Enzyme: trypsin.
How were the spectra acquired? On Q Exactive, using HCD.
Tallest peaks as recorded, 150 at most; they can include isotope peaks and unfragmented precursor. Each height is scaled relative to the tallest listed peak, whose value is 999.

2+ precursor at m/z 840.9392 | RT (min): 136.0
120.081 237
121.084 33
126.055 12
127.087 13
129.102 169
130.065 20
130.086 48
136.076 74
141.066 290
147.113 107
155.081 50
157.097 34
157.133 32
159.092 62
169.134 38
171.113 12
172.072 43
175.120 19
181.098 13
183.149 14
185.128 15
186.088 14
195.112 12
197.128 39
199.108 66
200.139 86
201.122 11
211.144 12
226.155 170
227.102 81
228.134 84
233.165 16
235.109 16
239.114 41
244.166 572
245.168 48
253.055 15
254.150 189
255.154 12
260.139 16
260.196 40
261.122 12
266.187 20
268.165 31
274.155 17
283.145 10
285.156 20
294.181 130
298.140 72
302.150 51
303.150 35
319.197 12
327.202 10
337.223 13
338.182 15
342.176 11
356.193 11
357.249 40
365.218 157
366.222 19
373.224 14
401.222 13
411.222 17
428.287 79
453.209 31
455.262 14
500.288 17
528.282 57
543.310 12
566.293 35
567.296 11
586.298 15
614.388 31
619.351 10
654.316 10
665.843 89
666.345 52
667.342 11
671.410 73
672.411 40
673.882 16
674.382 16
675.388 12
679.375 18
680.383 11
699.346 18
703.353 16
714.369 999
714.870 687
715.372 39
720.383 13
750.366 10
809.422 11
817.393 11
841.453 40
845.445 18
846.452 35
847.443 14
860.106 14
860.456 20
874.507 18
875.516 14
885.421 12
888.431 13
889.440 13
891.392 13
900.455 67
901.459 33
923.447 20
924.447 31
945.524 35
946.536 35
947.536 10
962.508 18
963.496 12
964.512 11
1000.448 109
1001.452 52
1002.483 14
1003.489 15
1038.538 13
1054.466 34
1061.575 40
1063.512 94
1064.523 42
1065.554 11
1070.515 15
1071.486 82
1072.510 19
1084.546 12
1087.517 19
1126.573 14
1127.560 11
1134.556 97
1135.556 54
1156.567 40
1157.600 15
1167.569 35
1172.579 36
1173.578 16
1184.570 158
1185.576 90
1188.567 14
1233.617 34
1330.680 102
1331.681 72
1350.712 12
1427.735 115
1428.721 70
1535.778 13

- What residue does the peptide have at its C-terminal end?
  Lysine (K).

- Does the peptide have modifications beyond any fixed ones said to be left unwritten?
  Yes, the peptide is modified: carbamylation on the N-terminus.

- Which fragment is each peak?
  129.102: y1-H2O
130.086: y1-NH3
136.076: imm(Y)
141.066: b1
147.113: y1
157.133: AL-CO internal
159.092: imm(W)
169.134: PV-CO internal
171.113: VA internal
172.072: GN internal
183.149: LP-CO internal
185.128: AL internal
195.112: PP internal
197.128: PV internal
211.144: LP internal
226.155: a2
235.109: AY internal
244.166: y2
245.168: y2 isotope
254.150: b2
255.154: b2 isotope
268.165: PVA internal
294.181: PPV internal
357.249: y3
365.218: PPVA internal
366.222: PPVA internal isotope
428.287: y4
528.282: PPVAY internal
543.310: y5
665.843: y12++
666.345: y12++ isotope
714.369: y13++
714.870: y13++ isotope
715.372: y13++ 2nd isotope
900.455: y8
901.459: y8 isotope
1063.512: y9
1064.523: y9 isotope
1134.556: y10
1135.556: y10 isotope
1233.617: y11
1330.680: y12
1331.681: y12 isotope
1427.735: y13

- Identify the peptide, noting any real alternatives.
  [Carbamyl]-PLPPVAYGNWDALPK 0.90

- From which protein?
  phosphoenolpyruvate carboxykinase (GTP) (NEMVEDRAFT_v1g166166, A7S416), residues 2 to 16.

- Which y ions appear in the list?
  y1, y2, y3, y4, y5, y8, y9, y10, y11, y12 and y13.